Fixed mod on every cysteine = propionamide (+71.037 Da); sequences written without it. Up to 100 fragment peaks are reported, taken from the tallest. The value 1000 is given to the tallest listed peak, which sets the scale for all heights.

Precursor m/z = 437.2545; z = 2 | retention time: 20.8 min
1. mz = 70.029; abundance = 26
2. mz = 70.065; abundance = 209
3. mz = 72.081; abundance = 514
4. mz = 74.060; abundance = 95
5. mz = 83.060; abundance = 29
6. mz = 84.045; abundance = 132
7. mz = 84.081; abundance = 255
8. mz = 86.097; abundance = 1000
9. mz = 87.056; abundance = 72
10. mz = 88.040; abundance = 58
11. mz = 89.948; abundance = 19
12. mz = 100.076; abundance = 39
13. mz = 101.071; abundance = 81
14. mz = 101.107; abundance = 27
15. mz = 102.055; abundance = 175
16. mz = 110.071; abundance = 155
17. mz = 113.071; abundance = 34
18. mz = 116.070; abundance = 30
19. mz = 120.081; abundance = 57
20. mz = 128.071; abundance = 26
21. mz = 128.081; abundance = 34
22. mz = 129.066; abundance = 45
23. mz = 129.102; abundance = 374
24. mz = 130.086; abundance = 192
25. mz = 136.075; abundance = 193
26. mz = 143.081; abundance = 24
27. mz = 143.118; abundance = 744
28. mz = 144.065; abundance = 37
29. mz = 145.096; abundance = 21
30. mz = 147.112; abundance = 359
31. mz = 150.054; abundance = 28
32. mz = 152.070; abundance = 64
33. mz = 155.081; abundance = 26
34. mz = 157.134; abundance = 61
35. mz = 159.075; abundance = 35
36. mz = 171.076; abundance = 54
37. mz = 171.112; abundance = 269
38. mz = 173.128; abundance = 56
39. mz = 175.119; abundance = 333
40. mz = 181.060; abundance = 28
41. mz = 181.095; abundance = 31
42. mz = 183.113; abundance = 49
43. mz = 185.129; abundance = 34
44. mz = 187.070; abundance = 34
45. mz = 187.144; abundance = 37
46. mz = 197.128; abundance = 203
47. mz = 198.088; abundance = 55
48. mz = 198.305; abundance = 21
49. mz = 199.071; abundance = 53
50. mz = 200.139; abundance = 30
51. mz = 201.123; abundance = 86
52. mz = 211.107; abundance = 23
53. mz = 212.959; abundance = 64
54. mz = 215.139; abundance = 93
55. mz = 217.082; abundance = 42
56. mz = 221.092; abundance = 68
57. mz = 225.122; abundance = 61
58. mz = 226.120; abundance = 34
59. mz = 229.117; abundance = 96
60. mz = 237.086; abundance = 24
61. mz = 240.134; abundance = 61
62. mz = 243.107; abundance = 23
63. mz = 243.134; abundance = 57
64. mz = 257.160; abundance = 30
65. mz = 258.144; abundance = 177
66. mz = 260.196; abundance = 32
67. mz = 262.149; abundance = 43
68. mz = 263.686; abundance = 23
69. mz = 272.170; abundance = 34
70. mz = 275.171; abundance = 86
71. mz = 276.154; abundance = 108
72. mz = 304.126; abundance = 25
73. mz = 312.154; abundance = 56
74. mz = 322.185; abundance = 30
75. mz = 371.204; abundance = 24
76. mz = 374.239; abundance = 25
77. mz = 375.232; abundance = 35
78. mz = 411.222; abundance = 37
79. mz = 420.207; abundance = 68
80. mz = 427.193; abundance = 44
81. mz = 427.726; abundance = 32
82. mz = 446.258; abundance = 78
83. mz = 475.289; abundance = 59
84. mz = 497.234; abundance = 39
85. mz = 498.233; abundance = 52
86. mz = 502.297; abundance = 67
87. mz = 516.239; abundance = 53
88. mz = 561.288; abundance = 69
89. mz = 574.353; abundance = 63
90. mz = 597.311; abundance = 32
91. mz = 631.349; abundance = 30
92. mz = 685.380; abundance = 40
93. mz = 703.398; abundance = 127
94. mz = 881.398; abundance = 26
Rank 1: AVEVTVQK
Confidence: 99%
Modified residues: none | Precursor mass error: -2.6 ppm | Species: Bos taurus | Precursor neutral mass: 872.494 Da | Stretches of unproven order: A1-V2
Fragment assignments: 72.081 = imm(V) | 74.060 = imm(T) | 84.045 = imm(E-H2O) | 84.081 = imm(K-NH3) | 101.071 = imm(Q) | 101.107 = imm(K) | 102.055 = imm(E) | 129.102 = y1-H2O | 130.086 = y1-NH3 | 143.118 = a2 | 147.112 = y1 | 171.112 = b2 | 257.160 = y2-H2O | 258.144 = y2-NH3 | 275.171 = y2 | 374.239 = y3 | 475.289 = y4 | 574.353 = y5 | 685.380 = y6-H2O | 703.398 = y6

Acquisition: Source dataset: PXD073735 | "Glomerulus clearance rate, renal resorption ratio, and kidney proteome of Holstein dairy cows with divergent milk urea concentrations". Species: Bos taurus. The digestion used trypsin. The data come from Q Exactive HF.